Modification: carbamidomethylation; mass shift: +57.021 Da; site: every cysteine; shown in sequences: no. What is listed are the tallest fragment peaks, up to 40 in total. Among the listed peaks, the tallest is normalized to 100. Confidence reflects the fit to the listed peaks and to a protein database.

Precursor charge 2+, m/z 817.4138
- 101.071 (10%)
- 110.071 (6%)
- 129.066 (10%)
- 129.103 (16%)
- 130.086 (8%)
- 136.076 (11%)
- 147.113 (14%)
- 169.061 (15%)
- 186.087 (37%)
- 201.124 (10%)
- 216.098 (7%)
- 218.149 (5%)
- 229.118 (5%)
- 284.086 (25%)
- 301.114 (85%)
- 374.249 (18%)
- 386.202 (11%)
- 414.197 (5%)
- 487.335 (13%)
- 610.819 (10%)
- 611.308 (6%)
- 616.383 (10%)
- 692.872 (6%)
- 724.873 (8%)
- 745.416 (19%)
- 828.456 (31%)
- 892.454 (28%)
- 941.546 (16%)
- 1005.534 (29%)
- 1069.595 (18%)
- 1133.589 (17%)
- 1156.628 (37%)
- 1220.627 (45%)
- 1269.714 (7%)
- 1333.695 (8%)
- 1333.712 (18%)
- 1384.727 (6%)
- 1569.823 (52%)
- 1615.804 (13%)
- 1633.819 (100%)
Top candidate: GQDLSQIM(+15.99)EEIRAK
Conf.: very high
Modifications: oxidation on M8 | Chemical formula: C67H116N20O25S | Monoisotopic mass: 1632.8141 Da | Intensity explained: 86% | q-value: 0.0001
Fragment ions:
- 101.071 (10%) immonium Q
- 110.071 (6%) n/a
- 129.066 (10%) n/a
- 129.103 (16%) y1-H2O+
- 130.086 (8%) y1-NH3+
- 136.076 (11%) n/a
- 147.113 (14%) y1+
- 169.061 (15%) b2-NH3+
- 186.087 (37%) b2+
- 201.124 (10%) y2-NH3+
- 216.098 (7%) SQ internal
- 218.149 (5%) y2+
- 229.118 (5%) DL internal
- 284.086 (25%) b3-NH3+
- 301.114 (85%) b3+
- 374.249 (18%) y3+
- 386.202 (11%) a4+
- 414.197 (5%) b4+
- 487.335 (13%) y4+
- 610.819 (10%) y10++
- 611.308 (6%) n/a
- 616.383 (10%) y5+
- 692.872 (6%) y12-CH4SO++
- 724.873 (8%) y12++
- 745.416 (19%) y6+
- 828.456 (31%) y7-CH4SO+
- 892.454 (28%) y7+
- 941.546 (16%) y8-CH4SO+
- 1005.534 (29%) y8+
- 1069.595 (18%) y9-CH4SO+
- 1133.589 (17%) y9+
- 1156.628 (37%) y10-CH4SO+
- 1220.627 (45%) y10+
- 1269.714 (7%) y11-CH4SO+
- 1333.695 (8%) n/a
- 1333.712 (18%) y11+
- 1384.727 (6%) n/a
- 1569.823 (52%) n/a
- 1615.804 (13%) n/a
- 1633.819 (100%) parent+

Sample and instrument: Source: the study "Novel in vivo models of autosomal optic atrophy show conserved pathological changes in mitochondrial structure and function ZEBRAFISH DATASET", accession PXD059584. This sample is of Danio rerio origin. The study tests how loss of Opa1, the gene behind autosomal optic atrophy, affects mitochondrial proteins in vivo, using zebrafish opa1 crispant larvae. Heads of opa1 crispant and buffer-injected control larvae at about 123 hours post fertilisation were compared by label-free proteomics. Sample details: material: larval heads. Digestion enzyme: trypsin. Instrument used: Q Exactive. Multiply charged fragments may be listed at their singly charged m/z, since the data were charge-deconvoluted.